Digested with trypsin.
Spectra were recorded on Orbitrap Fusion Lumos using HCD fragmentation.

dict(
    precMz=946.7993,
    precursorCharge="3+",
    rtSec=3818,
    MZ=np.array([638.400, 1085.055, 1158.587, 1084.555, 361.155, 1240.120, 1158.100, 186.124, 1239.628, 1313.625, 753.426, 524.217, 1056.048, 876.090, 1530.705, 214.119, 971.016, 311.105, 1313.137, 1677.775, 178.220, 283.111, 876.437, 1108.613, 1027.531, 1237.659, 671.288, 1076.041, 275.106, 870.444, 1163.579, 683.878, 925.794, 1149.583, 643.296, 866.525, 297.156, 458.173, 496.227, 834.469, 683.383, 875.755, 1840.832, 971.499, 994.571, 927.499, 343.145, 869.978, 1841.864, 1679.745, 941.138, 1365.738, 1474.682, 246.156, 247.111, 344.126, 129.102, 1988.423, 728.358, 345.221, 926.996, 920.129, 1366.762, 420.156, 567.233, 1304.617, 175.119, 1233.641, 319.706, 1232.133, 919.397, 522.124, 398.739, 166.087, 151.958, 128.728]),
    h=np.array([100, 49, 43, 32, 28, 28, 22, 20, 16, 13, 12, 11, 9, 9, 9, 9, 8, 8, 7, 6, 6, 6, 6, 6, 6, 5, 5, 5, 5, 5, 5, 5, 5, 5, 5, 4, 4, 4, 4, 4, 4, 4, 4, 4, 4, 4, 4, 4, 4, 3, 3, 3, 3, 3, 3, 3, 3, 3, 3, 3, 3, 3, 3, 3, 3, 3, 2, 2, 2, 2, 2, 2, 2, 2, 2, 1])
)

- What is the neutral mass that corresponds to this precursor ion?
  It is 2837.376 Da, since (m/z − 1.00728) × 3 gives that value.

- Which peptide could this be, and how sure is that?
  1) NVM(+15.99)YFGGNSDASTIKENQIDPPVVAR [99%]

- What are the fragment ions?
  175.12 is y1 | 246.16 is y2 | 345.22 is y3 | 638.40 is y6 | 319.71 is y6^2+ | 753.43 is y7 | 994.57 is y9 | 1108.61 is y10 | 1237.66 is y11 | 683.38 is y12^2+ | 927.00 is y17^2+ | 1027.53 is y19^2+ | 1056.05 is y20^2+ | 1084.56 is y21^2+ | 1158.10 is y22^2+ | 1239.63 is y23^2+ | 1313.14 is y24^2+ | 875.76 is y24^3+ | 214.12 is b2 | 361.16 is b3 | 524.22 is b4 | 671.29 is b5 | 1076.04 is y21-NH3^2+ | 1149.58 is y22-NH3^2+ | 1304.62 is y24-NH3^2+ | 297.16 is b3-CH4SO | 343.15 is b3-H2O | 344.13 is b3-NH3 | 186.12 is a2 | 496.23 is a4 | 643.30 is a5 | 247.11 is int VM(+15.99) | 283.11 is int M(+15.99)Y-CO | 311.11 is int M(+15.99)Y | 458.17 is int M(+15.99)YF | 876.09 is y24^3+ iso1 | 927.50 is y17^2+ iso1 | 1085.06 is y21^2+ iso1 | 1240.12 is y23^2+ iso1